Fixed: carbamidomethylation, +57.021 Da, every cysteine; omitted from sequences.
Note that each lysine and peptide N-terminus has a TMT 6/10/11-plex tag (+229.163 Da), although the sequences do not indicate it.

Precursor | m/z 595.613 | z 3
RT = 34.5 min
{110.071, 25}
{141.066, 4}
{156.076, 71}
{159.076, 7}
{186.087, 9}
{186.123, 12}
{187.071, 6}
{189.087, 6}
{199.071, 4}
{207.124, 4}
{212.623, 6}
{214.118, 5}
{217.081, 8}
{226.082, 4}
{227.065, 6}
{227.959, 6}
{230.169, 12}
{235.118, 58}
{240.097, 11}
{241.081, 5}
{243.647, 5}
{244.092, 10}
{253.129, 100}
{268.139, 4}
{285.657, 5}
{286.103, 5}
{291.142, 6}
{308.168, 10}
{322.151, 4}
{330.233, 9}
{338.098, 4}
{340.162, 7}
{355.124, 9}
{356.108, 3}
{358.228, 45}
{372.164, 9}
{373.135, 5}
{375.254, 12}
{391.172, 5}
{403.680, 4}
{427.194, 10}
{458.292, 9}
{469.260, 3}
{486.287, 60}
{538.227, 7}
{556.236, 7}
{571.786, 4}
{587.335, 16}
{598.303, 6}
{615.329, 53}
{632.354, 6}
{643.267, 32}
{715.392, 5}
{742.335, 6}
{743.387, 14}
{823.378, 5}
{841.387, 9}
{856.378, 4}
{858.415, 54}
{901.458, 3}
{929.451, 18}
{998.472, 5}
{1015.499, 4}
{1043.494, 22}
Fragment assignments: y1 +H = 156.076, y2 +P = 253.129, y3 +S = 340.162, y4 +S = 427.194, y5 +E = 556.236, y6 +S = 643.267, y7 +V = 742.335, y8 +N = 856.378, b1 +Q = 358.228, b2 +Q = 486.287, b3 +E = 615.329, b4 +Q = 743.387, b5 +D = 858.415, b6 +A = 929.451, b7 +N = 1043.494, y2-18 = 235.118, y3-18 = 322.151, y5-18 = 538.227, b2-17 = 469.260, b3-17 = 598.303, b5-17 = 841.387, a1 = 330.233, a2 = 458.292, a3 = 587.335, a4 = 715.392, a6 = 901.458, a7 = 1015.499, internal-DA-28 = 159.076, internal-AN = 186.087, internal-NV-28 = 186.123, internal-DA = 187.071, internal-SE-28 = 189.087, internal-SE-18 = 199.071, internal-NV = 214.118, internal-SE = 217.081, internal-QD = 244.092, internal-EQD-18 = 355.124, internal-EQD = 373.135, imm(H) = 110.071, intact tag = 230.169
Putative peptide: QQEQDANVSESSPH
Confidence: 99%
Formula: C69[13C]4H114N21[15N]O30; Theoretical neutral mass: 1783.8176 Da; Cleavages seen: 13 of 13; Protein: F-actin-capping protein subunit beta (cpb, P48603); Protein positions: 196-209; Protein's organism: Drosophila melanogaster; Observed mass: 1783.817 Da; Order not shown by the fragments: none

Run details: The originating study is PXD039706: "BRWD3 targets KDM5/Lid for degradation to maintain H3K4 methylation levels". The biological source of the sample is Drosophila melanogaster. Sample details: material: embryos; time: 18-24 h after egg laying; extract: anti-HA immunoprecipitation; mixed conditions: BRWD3-HA IP and Oregon-R control IP, 3 replicates each. Digestion of the proteins employed trypsin. Setup: Orbitrap Fusion, HCD.